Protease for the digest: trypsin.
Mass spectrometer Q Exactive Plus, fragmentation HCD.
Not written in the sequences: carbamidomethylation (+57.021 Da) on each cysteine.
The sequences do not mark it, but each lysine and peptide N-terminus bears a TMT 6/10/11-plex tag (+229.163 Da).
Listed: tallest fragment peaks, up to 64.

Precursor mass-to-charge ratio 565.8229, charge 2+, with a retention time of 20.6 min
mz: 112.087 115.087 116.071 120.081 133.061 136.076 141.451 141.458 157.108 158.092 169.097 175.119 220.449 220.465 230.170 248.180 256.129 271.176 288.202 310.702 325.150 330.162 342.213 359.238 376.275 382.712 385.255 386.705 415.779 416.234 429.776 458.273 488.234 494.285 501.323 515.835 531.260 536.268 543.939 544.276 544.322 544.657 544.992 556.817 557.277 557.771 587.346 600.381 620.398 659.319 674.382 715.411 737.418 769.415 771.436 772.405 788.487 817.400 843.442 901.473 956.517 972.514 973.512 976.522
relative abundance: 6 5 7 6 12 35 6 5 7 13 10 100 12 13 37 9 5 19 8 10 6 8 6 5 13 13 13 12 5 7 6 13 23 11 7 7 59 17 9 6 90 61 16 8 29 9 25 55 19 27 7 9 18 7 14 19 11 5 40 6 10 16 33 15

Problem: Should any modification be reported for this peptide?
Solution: No, there is none to report.

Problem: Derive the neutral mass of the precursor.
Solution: It comes to 1129.631 Da, via (m/z − 1.00728) × 2.

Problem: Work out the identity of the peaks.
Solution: {"175.119": "y1", "288.202": "y2", "359.238": "y3", "600.381": "y5", "715.411": "y6", "416.234": "b2", "531.260": "b3", "659.319": "b4", "772.405": "b5", "843.442": "b6", "956.517": "b7", "157.108": "y1-H2O", "158.092": "y1-NH3", "271.176": "y2-NH3", "342.213": "y3-NH3", "556.817": "prec-H2O^2", "112.087": "Imm-R-NH3", "230.170": "cleaved tag"}

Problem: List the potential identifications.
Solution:
1) GEDQLAIR (confident, 99%)

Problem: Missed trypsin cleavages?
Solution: None present.

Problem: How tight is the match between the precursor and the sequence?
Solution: Computed m/z 565.8220, giving +1.6 ppm error.

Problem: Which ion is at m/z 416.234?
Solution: The ion at m/z 416.234 is b2, corresponding to the first 2 residues (GE), charge 1+.